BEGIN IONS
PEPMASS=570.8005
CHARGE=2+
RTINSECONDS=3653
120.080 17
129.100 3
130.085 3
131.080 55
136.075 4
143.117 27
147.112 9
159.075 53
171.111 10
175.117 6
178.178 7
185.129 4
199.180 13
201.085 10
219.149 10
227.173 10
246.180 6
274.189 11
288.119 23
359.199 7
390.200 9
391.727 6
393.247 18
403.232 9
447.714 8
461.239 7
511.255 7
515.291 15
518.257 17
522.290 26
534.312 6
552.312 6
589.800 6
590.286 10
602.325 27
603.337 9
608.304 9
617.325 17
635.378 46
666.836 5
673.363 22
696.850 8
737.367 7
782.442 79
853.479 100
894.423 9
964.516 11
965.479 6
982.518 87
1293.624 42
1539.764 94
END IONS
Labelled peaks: y1 +K 147.112 | y2 +V 246.180 | y3 +F 393.247 | y4 +E 522.290 | y5 +L 635.378 | y6 +F 782.442 | y6++ 391.727 | y7 +A 853.479 | y8 +E 982.518 | b2 +SA 159.075 | b3 +E 288.119 | y1-H2O 129.100 | y1-NH3 130.085 | y8-H2O 964.516 | a2 131.080 | int. AE 201.085 | int. FLE 390.200 | int. EAFL 461.239 | immonium F 120.080
Proposed sequence: SAEAFLEFVK
P(correct): 0.99
Modifications: none
Formula: C54H81N11O16
Theoretical neutral mass: 1139.5863 Da
Backbone bonds with an ion: 8 of 9
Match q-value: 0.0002
From protein: Endoplasmic reticulum protein 44, isoform A (ERp44, Q95TL8)
Location: 132-141
Neutral mass: 1139.586 Da

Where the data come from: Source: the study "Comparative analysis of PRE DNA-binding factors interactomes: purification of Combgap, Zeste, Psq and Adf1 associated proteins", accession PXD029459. The sample under study is from Drosophila melanogaster. Conditions of this sample: strain: S2 cells; material: nuclear extract; extract: immunoprecipitation eluate. The proteins underwent trypsin digestion. Spectrometer: Orbitrap Fusion Lumos.